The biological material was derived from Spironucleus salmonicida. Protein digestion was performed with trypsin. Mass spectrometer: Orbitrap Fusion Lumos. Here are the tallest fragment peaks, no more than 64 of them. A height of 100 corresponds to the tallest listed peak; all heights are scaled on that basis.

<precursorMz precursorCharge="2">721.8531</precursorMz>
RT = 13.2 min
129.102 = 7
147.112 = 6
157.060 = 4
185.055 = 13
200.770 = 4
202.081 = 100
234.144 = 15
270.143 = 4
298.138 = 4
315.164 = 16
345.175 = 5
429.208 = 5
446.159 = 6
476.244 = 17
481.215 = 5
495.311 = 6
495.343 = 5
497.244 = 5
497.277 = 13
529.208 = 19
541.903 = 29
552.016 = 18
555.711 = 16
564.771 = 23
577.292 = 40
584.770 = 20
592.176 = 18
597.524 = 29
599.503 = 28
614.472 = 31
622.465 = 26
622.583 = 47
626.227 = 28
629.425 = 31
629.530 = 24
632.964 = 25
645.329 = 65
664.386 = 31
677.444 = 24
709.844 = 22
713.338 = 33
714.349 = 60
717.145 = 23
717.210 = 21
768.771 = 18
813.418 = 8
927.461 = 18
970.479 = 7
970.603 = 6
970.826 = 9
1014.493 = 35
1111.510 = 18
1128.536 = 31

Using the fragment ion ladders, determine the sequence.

Precursor m/z 721.8531 at 2+ works out to 1441.692 Da neutral mass.

y ions, from the C-terminus, starting at water plus a proton (19.018):
y1 147.112: +128.094 = K
y2 234.144: +87.032 = S
y4 476.244: +242.100 = a gap (could be N + Q, in either order)
y5 577.292: +101.048 = T
y6 714.349: +137.057 = H
y7 813.418: +99.069 = V
y8 927.461: +114.043 = N
y9 1014.493: +87.032 = S
y10 1128.536: +114.043 = N
The gap from the last y ion to the whole peptide (MH+) is 314.16, which corresponds to a gap (could be K + W, in either order)

b series, read from the N-terminus, starting from a proton (1.007):
b2 202.081: +201.074 = a gap (could be N + S, in either order)
b3 315.164: +113.083 = L/I
b4 429.208: +114.044 = N

What the steps support is [201.074]LNSNVHT[242.100]SK; they leave the rest open. Leu and Ile weigh the same, so both are written L.

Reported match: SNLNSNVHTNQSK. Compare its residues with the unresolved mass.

SN accounts for the 201.074 gap (calc. 201.075).
NQ accounts for the 242.100 gap (calc. 242.102).
Whole peptide: calculated 1441.691 Da, measured 1441.692.

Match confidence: near certain
Peak labels: [(147.112, "y1"), (234.144, "y2"), (476.244, "y4"), (577.292, "y5"), (714.349, "y6"), (813.418, "y7"), (927.461, "y8"), (1014.493, "y9"), (1128.536, "y10"), (564.771, "y10^2"), (202.081, "b2"), (315.164, "b3"), (429.208, "b4"), (129.102, "y1-H2O"), (345.175, "y3-NH3"), (1111.510, "y10-NH3"), (185.055, "b2-NH3"), (298.138, "b3-NH3"), (713.338, "prec-NH3^2"), (481.215, "int(HTNQ)")]